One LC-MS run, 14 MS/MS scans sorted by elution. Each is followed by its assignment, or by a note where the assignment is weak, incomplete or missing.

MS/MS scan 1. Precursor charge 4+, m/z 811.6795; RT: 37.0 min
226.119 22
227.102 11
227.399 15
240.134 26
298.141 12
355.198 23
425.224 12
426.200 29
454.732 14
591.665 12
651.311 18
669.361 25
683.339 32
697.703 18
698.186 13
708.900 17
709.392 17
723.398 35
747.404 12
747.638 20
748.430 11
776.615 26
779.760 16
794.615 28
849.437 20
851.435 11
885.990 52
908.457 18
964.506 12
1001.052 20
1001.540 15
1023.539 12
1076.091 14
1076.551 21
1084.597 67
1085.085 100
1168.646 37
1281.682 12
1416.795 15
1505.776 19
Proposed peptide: EKPAEQPQPAPATQPEKPAPKPEKPAEQPK (confidence 0.90)
Calculated monoisotopic mass: 3242.6935 Da | Observed mass: 3242.689 Da
Peak labels: internal-QP at 226.119, internal-PE at 227.102, b2-H2O at 240.134, internal-PAE at 298.141, b3 at 355.198, internal-PAEQ at 426.200, b8²⁺ at 454.732, internal-PAEQPQ at 651.311, y6 at 669.361, b6 at 683.339, y13²⁺ at 708.900, y20³⁺ at 723.398, y28⁴⁺ at 747.404, y16²⁺ at 885.990, b8 at 908.457, y9 at 1023.539, y20-NH3²⁺ at 1076.091, b10 at 1076.551, y20²⁺ at 1084.597, y22²⁺ at 1168.646, y13 at 1416.795

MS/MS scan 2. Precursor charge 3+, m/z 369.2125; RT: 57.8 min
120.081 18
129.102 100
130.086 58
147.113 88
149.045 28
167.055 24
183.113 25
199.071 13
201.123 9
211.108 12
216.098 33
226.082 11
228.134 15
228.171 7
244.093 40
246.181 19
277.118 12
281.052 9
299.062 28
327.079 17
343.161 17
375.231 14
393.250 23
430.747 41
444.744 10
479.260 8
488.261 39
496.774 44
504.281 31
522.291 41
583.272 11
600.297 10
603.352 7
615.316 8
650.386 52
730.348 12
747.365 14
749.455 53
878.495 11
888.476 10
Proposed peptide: LNEVKEFVK (confidence 0.99)
Calculated monoisotopic mass: 1104.6179 Da | Observed mass: 1104.616 Da
Peak labels: Imm-F at 120.081, y1-H2O at 129.102, y1-NH3 at 130.086, y1 at 147.113, b2-NH3 at 211.108, internal-NE-CO at 216.098, internal-NE-H2O at 226.082, b2 at 228.134, y2-H2O at 228.171, internal-NE at 244.093, y2 at 246.181, internal-EF at 277.118, internal-NEV at 343.161, y6²⁺ at 375.231, y3 at 393.250, y7-H2O²⁺ at 430.747, y8-NH3²⁺ at 488.261, y8²⁺ at 496.774, y4-H2O at 504.281, y4 at 522.291, y5 at 650.386, y6 at 749.455, y7 at 878.495

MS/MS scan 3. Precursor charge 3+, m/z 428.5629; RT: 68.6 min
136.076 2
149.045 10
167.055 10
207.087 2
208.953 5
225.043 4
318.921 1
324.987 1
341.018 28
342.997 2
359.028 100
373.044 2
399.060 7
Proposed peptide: KNEYGQYLLR (confidence 0.60)
Observed mass: 1282.667 Da
Peak labels: Imm-Y at 136.076

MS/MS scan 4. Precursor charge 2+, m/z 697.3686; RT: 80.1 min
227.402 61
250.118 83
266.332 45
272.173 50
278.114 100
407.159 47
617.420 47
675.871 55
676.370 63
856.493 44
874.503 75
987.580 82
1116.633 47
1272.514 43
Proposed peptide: NYEIVVVTGTNGK (confidence 0.90)
Calculated monoisotopic mass: 1392.7249 Da | Observed mass: 1392.723 Da
Peak labels: a2 at 250.118, b2 at 278.114, b3 at 407.159, y7 at 676.370, y9-H2O at 856.493, y9 at 874.503, y10 at 987.580, y11 at 1116.633

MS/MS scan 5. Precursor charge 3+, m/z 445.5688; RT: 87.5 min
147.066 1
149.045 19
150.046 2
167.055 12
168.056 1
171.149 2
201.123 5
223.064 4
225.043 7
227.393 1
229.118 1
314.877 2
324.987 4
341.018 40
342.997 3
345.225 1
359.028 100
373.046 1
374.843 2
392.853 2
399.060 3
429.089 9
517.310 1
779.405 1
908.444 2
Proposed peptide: DIVVEFDVRDK (confidence 0.90)
Calculated monoisotopic mass: 1333.6878 Da | Observed mass: 1333.685 Da
Peak labels: a2 at 201.123, b2 at 229.118, y4 at 517.310, y6 at 779.405, y7 at 908.444

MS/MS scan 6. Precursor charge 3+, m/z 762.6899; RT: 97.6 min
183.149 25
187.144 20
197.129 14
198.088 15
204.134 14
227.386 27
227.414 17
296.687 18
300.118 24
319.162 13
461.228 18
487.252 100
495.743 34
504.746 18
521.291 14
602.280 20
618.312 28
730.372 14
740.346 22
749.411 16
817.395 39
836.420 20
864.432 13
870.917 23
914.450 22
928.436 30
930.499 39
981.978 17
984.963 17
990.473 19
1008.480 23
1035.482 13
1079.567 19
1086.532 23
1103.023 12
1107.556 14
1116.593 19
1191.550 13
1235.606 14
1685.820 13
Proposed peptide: DTTIDGLEIHENDNLGMVDGK (confidence 0.90)
Calculated monoisotopic mass: 2285.0482 Da | Observed mass: 2285.048 Da
Peak labels: y2 at 204.134, b3-H2O at 300.118, y3 at 319.162, y16²⁺ at 870.917, y17²⁺ at 928.436, y18²⁺ at 984.963, y19²⁺ at 1035.482, y11 at 1191.550

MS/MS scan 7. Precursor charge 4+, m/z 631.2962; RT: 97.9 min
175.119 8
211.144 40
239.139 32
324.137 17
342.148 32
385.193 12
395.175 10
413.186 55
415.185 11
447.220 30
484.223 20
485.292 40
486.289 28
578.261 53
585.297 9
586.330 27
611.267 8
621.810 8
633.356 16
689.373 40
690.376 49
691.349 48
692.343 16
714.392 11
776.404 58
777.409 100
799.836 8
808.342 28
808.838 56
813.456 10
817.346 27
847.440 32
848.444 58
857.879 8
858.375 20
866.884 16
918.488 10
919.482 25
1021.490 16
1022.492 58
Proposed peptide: QNHFDYEDERAIDVVIMGNEK (confidence 0.90)
Calculated monoisotopic mass: 2521.1544 Da | Observed mass: 2521.156 Da
Peak labels: y4 at 447.220, y5 at 578.261, y6 at 691.349, b13-H2O²⁺ at 808.342, b13-NH3²⁺ at 808.838, b13²⁺ at 817.346, b14-H2O²⁺ at 857.879, b14-NH3²⁺ at 858.375, b14²⁺ at 866.884

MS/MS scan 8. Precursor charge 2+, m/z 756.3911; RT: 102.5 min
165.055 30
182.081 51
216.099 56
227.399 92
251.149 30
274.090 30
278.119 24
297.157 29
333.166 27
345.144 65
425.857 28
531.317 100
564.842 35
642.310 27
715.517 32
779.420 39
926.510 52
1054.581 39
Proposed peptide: EGTGIQFFTPSVTK (confidence 0.90)
Calculated monoisotopic mass: 1510.7668 Da | Observed mass: 1510.768 Da
Peak labels: internal-GTG at 216.099, b4 at 345.144, y5 at 531.317, y7 at 779.420, y8 at 926.510

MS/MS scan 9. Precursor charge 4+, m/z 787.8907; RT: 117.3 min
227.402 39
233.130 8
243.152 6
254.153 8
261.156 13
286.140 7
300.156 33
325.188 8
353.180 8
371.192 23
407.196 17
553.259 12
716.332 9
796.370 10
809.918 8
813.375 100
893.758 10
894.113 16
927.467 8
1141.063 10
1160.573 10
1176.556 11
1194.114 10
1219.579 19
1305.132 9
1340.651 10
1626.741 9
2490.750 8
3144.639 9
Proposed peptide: ADLAVAGISATDERKEVFDFSIPYYENK (confidence 0.90)
Calculated monoisotopic mass: 3147.5401 Da | Observed mass: 3147.534 Da
Peak labels: y2 at 261.156, b3 at 300.156, b4-H2O at 353.180, b4 at 371.192, y6²⁺ at 407.196, y4 at 553.259, y5 at 716.332, y6 at 813.375, y23³⁺ at 893.758, y9 at 1160.573, y20²⁺ at 1219.579

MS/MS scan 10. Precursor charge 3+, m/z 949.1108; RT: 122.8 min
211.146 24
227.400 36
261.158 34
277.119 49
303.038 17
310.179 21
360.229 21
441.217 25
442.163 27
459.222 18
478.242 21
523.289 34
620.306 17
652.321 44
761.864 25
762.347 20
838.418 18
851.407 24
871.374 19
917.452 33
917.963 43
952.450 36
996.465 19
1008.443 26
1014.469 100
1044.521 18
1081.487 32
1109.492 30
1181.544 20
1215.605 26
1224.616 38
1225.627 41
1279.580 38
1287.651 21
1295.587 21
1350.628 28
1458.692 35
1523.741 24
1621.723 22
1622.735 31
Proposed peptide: KYNMNLSYPIYYDVENWEYVNK (confidence 0.99)
Calculated monoisotopic mass: 2844.3105 Da | Observed mass: 2844.311 Da
Peak labels: internal-PI at 211.146, y2 at 261.158, y3 at 360.229, internal-YYD at 442.163, y4 at 523.289, y5 at 652.321, y6 at 838.418, b7 at 851.407, y7 at 952.450, b8-H2O at 996.465, b8 at 1014.469, y8 at 1081.487, b10 at 1224.616, b10 13C at 1225.627, y10 at 1295.587, y21-NH3²⁺ at 1350.628, y12 at 1621.723, y12 13C at 1622.735

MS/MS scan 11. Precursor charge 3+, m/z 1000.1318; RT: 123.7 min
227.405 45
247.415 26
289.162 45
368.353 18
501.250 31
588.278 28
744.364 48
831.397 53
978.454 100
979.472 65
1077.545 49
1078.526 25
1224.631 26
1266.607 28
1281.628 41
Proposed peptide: YEFNNAFREQFEAAGFVFSGVSPDNR (confidence 0.90)
Calculated monoisotopic mass: 2997.3682 Da | Observed mass: 2997.374 Da
Peak labels: y2 at 289.162, y4 at 501.250, y5 at 588.278, y7 at 744.364, y8 at 831.397, y9 at 978.454, y10 at 1077.545, y12 at 1281.628

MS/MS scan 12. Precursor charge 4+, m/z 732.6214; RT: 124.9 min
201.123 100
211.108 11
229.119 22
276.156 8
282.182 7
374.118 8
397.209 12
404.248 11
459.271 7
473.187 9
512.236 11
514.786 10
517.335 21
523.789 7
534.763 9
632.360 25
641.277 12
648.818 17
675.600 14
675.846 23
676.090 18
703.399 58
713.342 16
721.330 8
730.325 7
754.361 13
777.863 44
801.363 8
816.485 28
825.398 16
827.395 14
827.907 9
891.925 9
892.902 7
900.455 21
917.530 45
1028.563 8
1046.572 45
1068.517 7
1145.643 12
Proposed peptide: EVPALDDELAKDIDEEVETLADLKEK (confidence 0.99)
Calculated monoisotopic mass: 2926.4547 Da | Observed mass: 2926.456 Da
Peak labels: a2 at 201.123, b2-H2O at 211.108, b2 at 229.119, y2 at 276.156, internal-PAL at 282.182, internal-DEE at 374.118, b4 at 397.209, y3 at 404.248, y8²⁺ at 459.271, internal-LDDE at 473.187, internal-PALDD at 512.236, y9-H2O²⁺ at 514.786, y4 at 517.335, y9²⁺ at 523.789, y5 at 632.360, internal-PALDDE at 641.277, b12²⁺ at 648.818, y6 at 703.399, b14-NH3²⁺ at 754.361, y7 at 816.485, b15²⁺ at 827.395, b16²⁺ at 891.925, y24³⁺ at 900.455, y8 at 917.530, y9-H2O at 1028.563, y9 at 1046.572, y10 at 1145.643

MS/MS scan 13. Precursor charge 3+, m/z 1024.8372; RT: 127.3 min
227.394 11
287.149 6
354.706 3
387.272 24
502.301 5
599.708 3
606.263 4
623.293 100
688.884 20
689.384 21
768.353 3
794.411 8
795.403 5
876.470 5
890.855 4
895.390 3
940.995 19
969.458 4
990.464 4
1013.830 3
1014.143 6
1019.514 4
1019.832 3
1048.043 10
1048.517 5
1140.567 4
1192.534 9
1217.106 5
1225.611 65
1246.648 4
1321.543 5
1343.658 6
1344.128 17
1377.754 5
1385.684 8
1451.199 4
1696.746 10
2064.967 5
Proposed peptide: FRGFDPEEVDEFLDIVVRDYEDLVR (confidence 0.90)
Calculated monoisotopic mass: 3071.4876 Da | Observed mass: 3071.490 Da
Peak labels: b2-NH3 at 287.149, y3 at 387.272, y4 at 502.301, b5-NH3 at 606.263, b5 at 623.293, y11²⁺ at 688.884, y11²⁺ 13C at 689.384, y6 at 794.411, y14²⁺ at 876.470, y15²⁺ at 940.995, y17²⁺ at 1048.043, y8-NH3 at 1048.517, b10 at 1192.534, y20-NH3²⁺ at 1217.106, y20²⁺ at 1225.611, y10-NH3 at 1246.648, b14 at 1696.746

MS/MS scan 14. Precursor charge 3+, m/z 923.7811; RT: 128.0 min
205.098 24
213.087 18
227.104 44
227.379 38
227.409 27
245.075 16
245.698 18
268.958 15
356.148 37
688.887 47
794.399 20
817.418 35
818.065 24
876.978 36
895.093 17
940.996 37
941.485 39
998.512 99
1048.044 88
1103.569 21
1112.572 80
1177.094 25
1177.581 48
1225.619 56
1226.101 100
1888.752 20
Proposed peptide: GFDPEEVDEFLDIVVRDYEDLVR (confidence 0.90)
Calculated monoisotopic mass: 2768.3181 Da | Observed mass: 2768.321 Da
Peak labels: b2 at 205.098, internal-DP at 213.087, internal-PE at 227.104, internal-PEE at 356.148, y11²⁺ at 688.887, y6 at 794.399, y20³⁺ at 817.418, y15²⁺ at 940.996, y16²⁺ at 998.512, y17²⁺ at 1048.044, y18-H2O²⁺ at 1103.569, y18²⁺ at 1112.572, y19²⁺ at 1177.094, y20²⁺ at 1225.619

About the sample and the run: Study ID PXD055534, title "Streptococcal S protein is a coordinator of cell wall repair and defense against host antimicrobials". Species of origin: Streptococcus pneumoniae D39. Sample details: strain: D39; material: cell lysate; medium: C+Y medium; time: exponential phase (OD600 0.2); extract: GFP-Trap pull-down. Digest: trypsin. Which instrument? Orbitrap Exploris 480.